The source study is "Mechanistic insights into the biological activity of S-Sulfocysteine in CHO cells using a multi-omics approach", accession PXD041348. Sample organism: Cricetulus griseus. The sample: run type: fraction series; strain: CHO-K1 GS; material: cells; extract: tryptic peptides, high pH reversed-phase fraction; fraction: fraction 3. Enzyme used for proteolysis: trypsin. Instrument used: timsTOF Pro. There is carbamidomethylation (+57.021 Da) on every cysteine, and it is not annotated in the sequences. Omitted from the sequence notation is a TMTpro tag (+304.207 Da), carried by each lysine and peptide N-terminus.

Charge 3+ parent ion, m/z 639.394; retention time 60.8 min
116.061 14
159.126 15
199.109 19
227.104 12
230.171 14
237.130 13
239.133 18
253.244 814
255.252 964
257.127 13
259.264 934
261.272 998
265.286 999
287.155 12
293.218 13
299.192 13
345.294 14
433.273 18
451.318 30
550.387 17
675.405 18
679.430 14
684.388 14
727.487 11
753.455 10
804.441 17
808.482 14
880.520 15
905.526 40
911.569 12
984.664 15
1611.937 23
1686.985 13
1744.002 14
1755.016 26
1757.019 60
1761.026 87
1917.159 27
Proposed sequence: QIEEQTKK (90%)
Theoretical neutral mass: 1915.1560 Da | Intensity explained: 2% | Measured neutral mass: 1915.160 Da
What each peak is: b1 = 433.273, y1 = 451.318, b3 = 675.405, b4 = 804.441, y3 = 984.664